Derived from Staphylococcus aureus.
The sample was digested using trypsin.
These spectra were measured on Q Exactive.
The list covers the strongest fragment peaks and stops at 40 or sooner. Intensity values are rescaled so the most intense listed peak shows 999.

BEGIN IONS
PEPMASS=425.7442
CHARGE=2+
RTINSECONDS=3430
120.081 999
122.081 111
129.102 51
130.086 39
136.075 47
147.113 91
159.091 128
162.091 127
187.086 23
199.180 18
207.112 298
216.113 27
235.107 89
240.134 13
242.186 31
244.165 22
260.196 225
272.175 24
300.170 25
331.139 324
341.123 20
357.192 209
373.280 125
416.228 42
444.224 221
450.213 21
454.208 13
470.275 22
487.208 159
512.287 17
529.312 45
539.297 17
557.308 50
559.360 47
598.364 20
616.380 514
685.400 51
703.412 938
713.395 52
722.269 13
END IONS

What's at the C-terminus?
K (lysine).

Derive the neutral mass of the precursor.
By the relation M = (m/z − 1.00728) × 2, M is 849.474 Da.

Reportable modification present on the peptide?
No modification to report.

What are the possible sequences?
* FSGWLLK, high, 99%

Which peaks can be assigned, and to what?
147.113: y1 | 260.196: y2 | 373.280: y3 | 559.360: y4 | 616.380: y5 | 703.412: y6 | 235.107: b2 | 129.102: y1-H2O | 130.086: y1-NH3 | 242.186: y2-H2O | 685.400: y6-H2O | 207.112: a2 | 272.175: int(WL-CO) | 300.170: int(WL) | 331.139: int(SGW) | 357.192: int(GWL) | 444.224: int(SGWL) | 470.275: int(GWLL) | 120.081: Imm-F | 159.091: Imm-W

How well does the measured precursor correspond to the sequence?
Calculation gives m/z 425.7447, hence an error of -1.2 ppm.